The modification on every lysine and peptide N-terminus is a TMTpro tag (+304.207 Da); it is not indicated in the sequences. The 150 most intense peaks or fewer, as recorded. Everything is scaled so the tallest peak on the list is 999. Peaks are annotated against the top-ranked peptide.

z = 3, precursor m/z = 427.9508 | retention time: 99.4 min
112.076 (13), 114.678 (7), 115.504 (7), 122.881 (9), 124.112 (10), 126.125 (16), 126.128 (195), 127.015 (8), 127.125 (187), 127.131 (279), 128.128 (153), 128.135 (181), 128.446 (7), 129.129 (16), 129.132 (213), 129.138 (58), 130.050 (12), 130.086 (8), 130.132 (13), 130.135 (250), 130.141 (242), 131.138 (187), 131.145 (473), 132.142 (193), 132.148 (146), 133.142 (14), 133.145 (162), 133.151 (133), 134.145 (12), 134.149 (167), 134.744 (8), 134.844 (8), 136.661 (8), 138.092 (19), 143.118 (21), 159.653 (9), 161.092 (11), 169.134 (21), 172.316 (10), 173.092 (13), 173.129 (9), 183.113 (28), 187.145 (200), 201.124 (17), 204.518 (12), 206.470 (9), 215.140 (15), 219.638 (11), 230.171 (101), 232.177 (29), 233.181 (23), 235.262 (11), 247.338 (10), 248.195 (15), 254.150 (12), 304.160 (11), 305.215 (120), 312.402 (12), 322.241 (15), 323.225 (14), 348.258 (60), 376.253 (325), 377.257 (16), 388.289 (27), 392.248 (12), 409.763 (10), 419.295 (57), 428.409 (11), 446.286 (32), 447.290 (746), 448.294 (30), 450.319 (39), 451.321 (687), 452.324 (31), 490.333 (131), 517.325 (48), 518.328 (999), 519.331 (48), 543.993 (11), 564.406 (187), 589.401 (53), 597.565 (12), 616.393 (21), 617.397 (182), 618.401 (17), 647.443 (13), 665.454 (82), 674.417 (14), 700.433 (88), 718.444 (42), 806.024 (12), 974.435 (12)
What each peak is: 451.321 y1 +K; 564.406 y2 +L; 665.454 y3 +T; 376.253 b1 +A; 447.290 b2 +A; 518.328 b3 +A; 617.397 b4 +V; 718.444 b5 +T; 647.443 y3-H2O; 700.433 b5-H2O; 348.258 a1; 419.295 a2; 490.333 a3; 589.401 a4; 173.129 internal VT-CO; 183.113 internal VT-H2O; 187.145 internal TL-CO; 201.124 internal VT; 215.140 internal TL; 305.215 whole tag; 126.125 reporter ion; 126.128 reporter ion; 127.125 reporter ion; 127.131 reporter ion; 128.128 reporter ion; 128.135 reporter ion; 129.129 reporter ion; 129.132 reporter ion; 129.138 reporter ion; 130.132 reporter ion; 130.135 reporter ion; 130.141 reporter ion; 131.138 reporter ion; 131.145 reporter ion; 132.142 reporter ion; 132.148 reporter ion; 133.142 reporter ion; 133.145 reporter ion; 133.151 reporter ion; 134.145 reporter ion; 134.149 reporter ion; 377.257 b1+i; 448.294 b2+i; 452.324 y1+i; 519.331 b3+i; 618.401 b4+i
Peptide: AAAVTLK
Conf.: 0.99
Modifications: only the fixed ones; Theoretical neutral mass: 1280.8313 Da; Mass error: -0.6 ppm; Matched intensity: 91%; Measured neutral mass: 1280.831 Da

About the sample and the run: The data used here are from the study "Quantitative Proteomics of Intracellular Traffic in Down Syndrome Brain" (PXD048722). Sample species: Mus musculus. Sample conditions: strain: Ts65Dn x B6C3F1 offspring; material: cerebral cortex synaptic fraction; extract: Triton-insoluble synaptic fraction. The proteins had been digested by trypsin. Instrument of acquisition: Orbitrap Fusion.